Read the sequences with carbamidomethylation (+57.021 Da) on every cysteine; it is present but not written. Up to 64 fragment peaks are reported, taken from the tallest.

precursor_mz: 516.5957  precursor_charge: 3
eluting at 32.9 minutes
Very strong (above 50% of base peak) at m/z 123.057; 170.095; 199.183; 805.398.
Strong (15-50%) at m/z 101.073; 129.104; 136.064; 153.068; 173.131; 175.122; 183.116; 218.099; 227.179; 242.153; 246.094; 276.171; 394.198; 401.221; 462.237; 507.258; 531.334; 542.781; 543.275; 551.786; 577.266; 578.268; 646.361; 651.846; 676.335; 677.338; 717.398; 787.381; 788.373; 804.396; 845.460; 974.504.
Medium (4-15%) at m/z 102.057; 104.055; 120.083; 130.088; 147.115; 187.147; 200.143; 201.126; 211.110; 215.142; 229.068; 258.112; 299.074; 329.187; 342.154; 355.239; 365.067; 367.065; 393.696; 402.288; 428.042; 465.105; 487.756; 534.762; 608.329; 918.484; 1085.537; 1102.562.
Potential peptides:
1) NMSIQEQADEVRK (99%)
PTMs: none; Error: +15.7 ppm; Share of listed intensity explained: 30%; Backbone bonds with an ion: 10 of 12; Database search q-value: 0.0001; Source protein: Inosine-5'-monophosphate dehydrogenase (guaB, A0A2R8A4L3); Protein positions: 77-89; Species: Carnobacterium divergens; Observed mass: 1546.765 Da
Peak identities: {"147.115": "y1", "402.288": "y3", "531.334": "y4", "646.361": "y5", "717.398": "y6", "845.460": "y7", "974.504": "y8", "487.756": "y8^2+", "1102.562": "y9", "551.786": "y9^2+", "608.329": "y10^2+", "651.846": "y11^2+", "246.094": "b2", "129.104": "y1-H2O", "130.088": "y1-NH3", "1085.537": "y9-NH3", "542.781": "y9-H2O^2+", "543.275": "y9-NH3^2+", "229.068": "b2-NH3", "218.099": "a2", "329.187": "internal-SIQ", "101.073": "immonium Q", "102.057": "immonium E", "104.055": "immonium M"}
Probably co-isolated: IIQVDGETR, charge 2, m/z 515.79; its peaks: y1 175.122, b2 227.179, y2 276.171, b3 355.239, y4 462.237, y5 577.266, y6 676.335, y7 804.396

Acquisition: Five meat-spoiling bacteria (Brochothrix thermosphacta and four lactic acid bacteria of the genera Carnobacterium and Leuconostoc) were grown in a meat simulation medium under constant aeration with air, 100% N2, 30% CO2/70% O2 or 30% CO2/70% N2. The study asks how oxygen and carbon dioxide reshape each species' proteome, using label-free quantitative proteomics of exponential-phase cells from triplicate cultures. Experimental condition: material: bacterial cells; medium: meat simulation medium; time: exponential growth phase. Digest: trypsin. MS/MS on Q Exactive HF-X, fragmentation by HCD.